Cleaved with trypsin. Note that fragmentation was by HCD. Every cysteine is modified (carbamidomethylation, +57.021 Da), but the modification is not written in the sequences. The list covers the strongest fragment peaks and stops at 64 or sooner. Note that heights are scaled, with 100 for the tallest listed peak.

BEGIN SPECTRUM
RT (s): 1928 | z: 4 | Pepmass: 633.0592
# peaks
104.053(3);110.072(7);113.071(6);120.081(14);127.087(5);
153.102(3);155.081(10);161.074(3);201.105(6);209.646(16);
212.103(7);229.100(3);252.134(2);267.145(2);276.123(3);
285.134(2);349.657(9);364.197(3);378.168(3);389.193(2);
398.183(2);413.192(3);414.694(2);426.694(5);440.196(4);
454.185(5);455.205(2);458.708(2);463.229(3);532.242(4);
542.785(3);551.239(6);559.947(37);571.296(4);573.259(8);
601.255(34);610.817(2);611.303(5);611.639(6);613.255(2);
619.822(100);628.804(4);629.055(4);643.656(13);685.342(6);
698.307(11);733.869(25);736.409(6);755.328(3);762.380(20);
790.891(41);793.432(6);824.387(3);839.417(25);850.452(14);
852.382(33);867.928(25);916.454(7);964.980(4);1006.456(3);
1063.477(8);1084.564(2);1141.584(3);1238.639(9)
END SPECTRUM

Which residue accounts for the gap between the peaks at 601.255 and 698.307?
Spacing 97.052 -> proline (P), residue mass 97.053.

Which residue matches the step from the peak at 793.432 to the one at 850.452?
It works out to 57.020, which fits glycine (G) (residue mass 57.021).

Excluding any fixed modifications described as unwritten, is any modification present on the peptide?
No reportable modification.

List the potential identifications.
GMQHFPPGPGGPMPGPHGGPGGPVGPR
Probability correct: 99%
Alternatives: none close

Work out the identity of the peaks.
104.053 imm. M; 110.072 imm. H; 120.081 imm. F; 127.087 internal PG-CO; 155.081 internal PG; 161.074 a2; 201.105 internal PM-CO; 212.103 internal GPG; 229.100 internal PM; 252.134 internal PPG; 285.134 internal HF; 349.657 b6++; 389.193 internal PGPH; 398.183 b7++; 413.192 internal QHF; 426.694 b8++; 440.196 internal PGGPM; 454.185 b4; 463.229 internal PPGPGG; 532.242 b11++; 542.785 y12++; 559.947 y19+++; 571.296 y13++; 573.259 a5; 601.255 b5; 611.303 y21+++; 611.639 y21+++ isotope; 619.822 y14++; 628.804 precursor-NH3++++; 629.055 precursor-NH3++++ isotope; 643.656 y22+++; 685.342 y15++; 698.307 b6; 733.869 y16++; 736.409 y8; 762.380 y17++; 790.891 y18++; 793.432 y9; 824.387 a8; 839.417 y19++; 850.452 y10; 852.382 b8; 867.928 y20++; 916.454 y21++; 964.980 y22++; 1006.456 b10; 1063.477 b11; 1084.564 y12; 1141.584 y13; 1238.639 y14

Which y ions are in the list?
y8, y9, y10, y12, y13, y14, y15, y16, y17, y18, y19, y20, y21 and y22.

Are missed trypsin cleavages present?
No site was missed.